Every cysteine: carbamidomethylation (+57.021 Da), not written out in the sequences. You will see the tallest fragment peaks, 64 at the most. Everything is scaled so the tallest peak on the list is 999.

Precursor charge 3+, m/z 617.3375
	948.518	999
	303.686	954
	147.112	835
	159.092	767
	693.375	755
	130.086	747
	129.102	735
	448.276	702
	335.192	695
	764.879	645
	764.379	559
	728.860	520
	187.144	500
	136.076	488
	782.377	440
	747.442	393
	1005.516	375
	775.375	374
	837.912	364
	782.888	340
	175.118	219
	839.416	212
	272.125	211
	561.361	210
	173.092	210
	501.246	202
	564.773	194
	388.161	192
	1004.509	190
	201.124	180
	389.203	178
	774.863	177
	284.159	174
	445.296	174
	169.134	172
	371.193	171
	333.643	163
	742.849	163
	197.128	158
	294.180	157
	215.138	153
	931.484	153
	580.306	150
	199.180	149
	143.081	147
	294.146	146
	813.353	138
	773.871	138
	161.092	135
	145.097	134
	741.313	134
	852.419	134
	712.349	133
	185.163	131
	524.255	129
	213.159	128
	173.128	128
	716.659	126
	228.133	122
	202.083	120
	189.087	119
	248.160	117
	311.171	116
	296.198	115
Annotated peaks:
948.518 y8
147.112 y1
130.086 y1-NH3
129.102 y1-H2O
448.276 y4
335.192 y3
747.442 y6
272.125 b3-H2O
561.361 y5
501.246 int ISNW
388.161 int SNW
389.203 b4
371.193 b4-H2O
931.484 y8-NH3
161.092 a2
189.087 b2
248.160 y2
Matches: {"TSTVIADTISNWLISTK": "99%"}
PTMs: none | Mass error: +4.0 ppm | Explained intensity: 36% | Backbone bonds with an ion: 9 of 16 | Source protein: DEAD-box ATP-dependent RNA helicase CshB (cshB, A0AAX1JZX5) | Residues: 209-225

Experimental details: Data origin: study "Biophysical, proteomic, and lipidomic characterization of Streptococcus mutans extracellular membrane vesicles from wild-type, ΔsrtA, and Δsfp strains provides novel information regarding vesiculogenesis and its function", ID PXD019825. The sample was prepared from Streptococcus mutans serotype C. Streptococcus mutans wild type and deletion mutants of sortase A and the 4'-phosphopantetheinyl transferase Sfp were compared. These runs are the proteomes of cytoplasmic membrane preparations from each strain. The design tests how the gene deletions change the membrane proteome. Sample details: material: cytoplasmic membrane; medium: Terleckyj defined medium; genotype: wild type. Proteins were subjected to digestion with trypsin. Run on Q Exactive HF.